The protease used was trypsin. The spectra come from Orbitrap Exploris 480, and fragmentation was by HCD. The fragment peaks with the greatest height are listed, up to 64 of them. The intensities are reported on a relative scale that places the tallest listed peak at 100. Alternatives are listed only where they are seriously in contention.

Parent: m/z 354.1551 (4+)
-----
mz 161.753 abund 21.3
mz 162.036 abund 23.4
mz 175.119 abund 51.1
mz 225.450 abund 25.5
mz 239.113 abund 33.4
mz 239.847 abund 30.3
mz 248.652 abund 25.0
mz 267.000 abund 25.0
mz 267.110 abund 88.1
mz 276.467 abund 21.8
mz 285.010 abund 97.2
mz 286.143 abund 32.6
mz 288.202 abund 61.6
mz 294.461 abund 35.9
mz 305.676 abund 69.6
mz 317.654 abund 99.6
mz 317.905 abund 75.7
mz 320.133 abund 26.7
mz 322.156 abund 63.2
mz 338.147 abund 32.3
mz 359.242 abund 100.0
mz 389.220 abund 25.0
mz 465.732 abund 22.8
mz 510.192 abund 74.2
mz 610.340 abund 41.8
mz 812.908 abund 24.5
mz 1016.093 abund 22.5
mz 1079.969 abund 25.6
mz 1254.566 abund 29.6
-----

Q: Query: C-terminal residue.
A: Arginine [R].

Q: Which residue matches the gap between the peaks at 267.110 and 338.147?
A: The spacing comes out at 71.037. That corresponds to alanine (A), residue mass 71.037.

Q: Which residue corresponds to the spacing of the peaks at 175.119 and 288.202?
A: Between the peaks lies a gap of 113.083, matching leucine or isoleucine (L/I), for which the residue mass is 113.084.

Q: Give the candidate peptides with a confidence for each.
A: HEAGDM(+15.99)M(+15.99)GGHAIR
How sure: 0.99

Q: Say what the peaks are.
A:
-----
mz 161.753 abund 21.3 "none"
mz 162.036 abund 23.4 "none"
mz 175.119 abund 51.1 "y1"
mz 225.450 abund 25.5 "none"
mz 239.113 abund 33.4 "a2"
mz 239.847 abund 30.3 "none"
mz 248.652 abund 25.0 "y4^2"
mz 267.000 abund 25.0 "none"
mz 267.110 abund 88.1 "b2"
mz 276.467 abund 21.8 "none"
mz 285.010 abund 97.2 "none"
mz 286.143 abund 32.6 "none"
mz 288.202 abund 61.6 "y2"
mz 294.461 abund 35.9 "none"
mz 305.676 abund 69.6 "y6^2"
mz 317.654 abund 99.6 "none"
mz 317.905 abund 75.7 "none"
mz 320.133 abund 26.7 "b3-H2O"
mz 322.156 abund 63.2 "none"
mz 338.147 abund 32.3 "b3"
mz 359.242 abund 100.0 "y3"
mz 389.220 abund 25.0 "none"
mz 465.732 abund 22.8 "none"
mz 510.192 abund 74.2 "b5"
mz 610.340 abund 41.8 "y6"
mz 812.908 abund 24.5 "none"
mz 1016.093 abund 22.5 "none"
mz 1079.969 abund 25.6 "none"
mz 1254.566 abund 29.6 "none"
-----

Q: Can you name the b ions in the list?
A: b2, b3 and b5.